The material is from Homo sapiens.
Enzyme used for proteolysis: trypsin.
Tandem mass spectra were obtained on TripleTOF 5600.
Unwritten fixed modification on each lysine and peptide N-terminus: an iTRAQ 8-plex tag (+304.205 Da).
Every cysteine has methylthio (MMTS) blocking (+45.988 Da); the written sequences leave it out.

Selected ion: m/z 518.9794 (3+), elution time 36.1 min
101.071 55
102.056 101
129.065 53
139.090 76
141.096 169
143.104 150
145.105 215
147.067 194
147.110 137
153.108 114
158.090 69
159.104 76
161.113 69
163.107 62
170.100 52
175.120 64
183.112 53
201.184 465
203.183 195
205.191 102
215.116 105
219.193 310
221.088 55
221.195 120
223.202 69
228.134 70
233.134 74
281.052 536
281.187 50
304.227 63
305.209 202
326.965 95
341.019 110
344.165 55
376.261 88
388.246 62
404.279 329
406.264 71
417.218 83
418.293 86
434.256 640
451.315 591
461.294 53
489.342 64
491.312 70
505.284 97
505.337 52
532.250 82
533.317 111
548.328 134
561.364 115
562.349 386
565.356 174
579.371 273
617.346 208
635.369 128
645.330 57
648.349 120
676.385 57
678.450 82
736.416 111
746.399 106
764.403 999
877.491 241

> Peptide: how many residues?
A total of 9 residues.

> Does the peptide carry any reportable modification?
No, nothing to report.

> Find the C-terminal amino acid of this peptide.
Lysine, symbol K.

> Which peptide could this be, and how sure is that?
VSGSELVQK (99%)

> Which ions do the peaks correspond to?
- 451.315: y1
- 579.371: y2
- 678.450: y3
- 404.279: b1
- 491.312: b2
- 548.328: b3
- 635.369: b4
- 764.403: b5
- 877.491: b6
- 561.364: y2-H2O
- 562.349: y2-NH3
- 617.346: b4-H2O
- 746.399: b5-H2O
- 736.416: a5
- 101.071: Imm-Q
- 305.209: intact tag